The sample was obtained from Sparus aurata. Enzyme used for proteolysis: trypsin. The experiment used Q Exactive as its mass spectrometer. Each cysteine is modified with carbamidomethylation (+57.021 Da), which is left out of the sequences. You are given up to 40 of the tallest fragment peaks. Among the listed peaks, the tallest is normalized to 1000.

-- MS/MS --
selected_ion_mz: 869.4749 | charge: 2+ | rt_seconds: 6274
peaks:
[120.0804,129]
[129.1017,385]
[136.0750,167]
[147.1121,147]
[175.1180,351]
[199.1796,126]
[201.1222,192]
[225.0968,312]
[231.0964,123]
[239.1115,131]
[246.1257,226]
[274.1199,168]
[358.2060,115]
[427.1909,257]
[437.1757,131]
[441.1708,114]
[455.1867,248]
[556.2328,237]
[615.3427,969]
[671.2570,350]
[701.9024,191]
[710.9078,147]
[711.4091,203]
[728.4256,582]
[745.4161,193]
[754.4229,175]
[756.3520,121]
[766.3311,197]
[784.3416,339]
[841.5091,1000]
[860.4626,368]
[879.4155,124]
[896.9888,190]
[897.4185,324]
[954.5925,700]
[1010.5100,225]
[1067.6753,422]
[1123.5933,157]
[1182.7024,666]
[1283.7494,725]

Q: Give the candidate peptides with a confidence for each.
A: TESHTDLILLPITER (0.99)

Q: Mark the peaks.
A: 175.1180 is y1, 225.0968 is int(SH), 231.0964 is b2, 239.1115 is int(HT), 427.1909 is a4, 437.1757 is b4-18, 441.1708 is int(SHTD), 455.1867 is b4, 556.2328 is b5, 615.3427 is y5, 671.2570 is b6, 701.9024 is y12-18(2+), 710.9078 is y12(2+), 711.4091 is y12(2+) 13C, 728.4256 is y6, 745.4161 is y13-18(2+), 754.4229 is y13(2+), 756.3520 is a7, 766.3311 is b7-18, 784.3416 is b7, 841.5091 is y7, 860.4626 is prec-18(2+), 879.4155 is b8-18, 897.4185 is b8, 954.5925 is y8, 1010.5100 is b9, 1067.6753 is y9, 1123.5933 is b10, 1182.7024 is y10, 1283.7494 is y11